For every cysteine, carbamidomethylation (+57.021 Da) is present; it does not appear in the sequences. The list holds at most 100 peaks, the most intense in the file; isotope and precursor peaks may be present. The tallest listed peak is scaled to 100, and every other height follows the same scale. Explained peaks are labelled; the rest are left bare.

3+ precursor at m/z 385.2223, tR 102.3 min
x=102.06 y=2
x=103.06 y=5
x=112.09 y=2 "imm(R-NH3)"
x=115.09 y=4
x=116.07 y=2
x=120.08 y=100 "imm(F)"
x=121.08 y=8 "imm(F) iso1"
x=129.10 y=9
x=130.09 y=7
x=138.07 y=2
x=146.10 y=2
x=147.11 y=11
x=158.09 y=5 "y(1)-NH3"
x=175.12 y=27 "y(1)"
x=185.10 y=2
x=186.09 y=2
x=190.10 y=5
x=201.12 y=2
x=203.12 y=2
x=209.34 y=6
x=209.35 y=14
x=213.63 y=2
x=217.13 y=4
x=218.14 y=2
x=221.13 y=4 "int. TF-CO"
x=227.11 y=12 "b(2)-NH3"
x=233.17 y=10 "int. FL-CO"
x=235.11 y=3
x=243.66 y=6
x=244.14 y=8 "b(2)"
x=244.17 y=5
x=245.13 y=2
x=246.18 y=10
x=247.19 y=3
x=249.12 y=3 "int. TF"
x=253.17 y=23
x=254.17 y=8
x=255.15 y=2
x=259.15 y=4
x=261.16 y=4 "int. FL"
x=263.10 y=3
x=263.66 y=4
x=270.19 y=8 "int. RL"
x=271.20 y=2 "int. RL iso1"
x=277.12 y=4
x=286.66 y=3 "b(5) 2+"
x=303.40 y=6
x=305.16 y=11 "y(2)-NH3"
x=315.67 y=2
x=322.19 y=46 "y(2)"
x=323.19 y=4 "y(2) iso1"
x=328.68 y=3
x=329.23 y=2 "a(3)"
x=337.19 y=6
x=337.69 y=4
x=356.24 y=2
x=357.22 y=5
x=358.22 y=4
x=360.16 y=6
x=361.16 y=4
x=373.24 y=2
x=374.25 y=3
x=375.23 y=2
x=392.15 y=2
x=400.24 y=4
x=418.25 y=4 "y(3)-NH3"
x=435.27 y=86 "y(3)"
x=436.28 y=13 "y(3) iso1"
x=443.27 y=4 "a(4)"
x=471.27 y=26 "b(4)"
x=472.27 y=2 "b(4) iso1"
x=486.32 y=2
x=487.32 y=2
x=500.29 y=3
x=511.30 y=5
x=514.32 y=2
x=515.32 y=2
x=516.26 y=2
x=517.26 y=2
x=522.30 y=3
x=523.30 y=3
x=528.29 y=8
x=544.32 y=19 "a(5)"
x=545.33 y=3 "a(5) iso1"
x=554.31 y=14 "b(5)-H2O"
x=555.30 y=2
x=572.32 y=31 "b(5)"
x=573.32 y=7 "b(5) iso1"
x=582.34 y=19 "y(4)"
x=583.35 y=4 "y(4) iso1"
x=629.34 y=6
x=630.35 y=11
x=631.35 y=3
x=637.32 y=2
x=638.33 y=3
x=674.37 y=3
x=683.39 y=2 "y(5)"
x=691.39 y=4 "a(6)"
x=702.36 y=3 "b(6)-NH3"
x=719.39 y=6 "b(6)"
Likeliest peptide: SRLNTFLFR
Match confidence: secure
Other possibilities: none close
Mods: none; Molecular formula: C53H84N16O13; Precursor mass error: +4.1 ppm; Explained intensity: 64%; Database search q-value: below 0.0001; Protein match: NADH dehydrogenase [ubiquinone] 1 beta subcomplex subunit 3 (ND-B12, Q9W2E8); Protein's organism: Drosophila melanogaster; Measured neutral mass: 1152.645 Da; Stretches of unproven order: S1-R2, L3-N4

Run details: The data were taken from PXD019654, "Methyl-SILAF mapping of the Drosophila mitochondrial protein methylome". Species sampled: Drosophila melanogaster. Peptides were produced with trypsin as the protease. Fragmentation was done with HCD.